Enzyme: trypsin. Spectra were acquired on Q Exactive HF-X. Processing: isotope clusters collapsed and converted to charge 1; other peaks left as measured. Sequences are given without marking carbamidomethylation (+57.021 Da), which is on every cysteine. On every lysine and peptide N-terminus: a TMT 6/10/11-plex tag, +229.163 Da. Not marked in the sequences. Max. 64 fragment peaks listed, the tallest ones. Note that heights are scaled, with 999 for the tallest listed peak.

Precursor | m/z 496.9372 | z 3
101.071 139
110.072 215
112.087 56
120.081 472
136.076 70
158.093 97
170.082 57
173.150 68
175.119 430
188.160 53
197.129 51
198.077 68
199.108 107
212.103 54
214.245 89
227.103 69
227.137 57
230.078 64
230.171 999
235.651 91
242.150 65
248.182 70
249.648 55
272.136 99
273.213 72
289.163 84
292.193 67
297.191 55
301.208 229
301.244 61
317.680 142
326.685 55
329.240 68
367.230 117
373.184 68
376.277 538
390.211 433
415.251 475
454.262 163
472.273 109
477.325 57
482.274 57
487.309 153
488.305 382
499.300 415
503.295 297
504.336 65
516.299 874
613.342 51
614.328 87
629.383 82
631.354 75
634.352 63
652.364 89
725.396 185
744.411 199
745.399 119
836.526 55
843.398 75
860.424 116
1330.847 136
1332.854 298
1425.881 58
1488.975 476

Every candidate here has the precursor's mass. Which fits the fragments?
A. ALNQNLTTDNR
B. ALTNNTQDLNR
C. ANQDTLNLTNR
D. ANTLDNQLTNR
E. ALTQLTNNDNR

Final answer: D, ANTLDNQLTNR.

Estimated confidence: firm, 99%
Fragment annotation:
* 101.071 = Q immonium
* 112.087 = R-NH3 immonium
* 158.093 = y(1)-NH3
* 175.119 = y(1)
* 230.078 = int(DN)
* 230.171 = intact tag
* 242.150 = int(QL)
* 272.136 = y(2)-NH3
* 273.213 = a(1)
* 289.163 = y(2)
* 301.208 = b(1)
* 373.184 = y(3)-NH3
* 390.211 = y(3)
* 415.251 = b(2)
* 488.305 = a(3)
* 503.295 = y(4)
* 516.299 = b(3)
* 613.342 = y(5)-H2O
* 614.328 = y(5)-NH3
* 629.383 = b(4)
* 631.354 = y(5)
* 744.411 = b(5)
* 745.399 = y(6)
* 843.398 = y(7)-NH3
* 860.424 = y(7)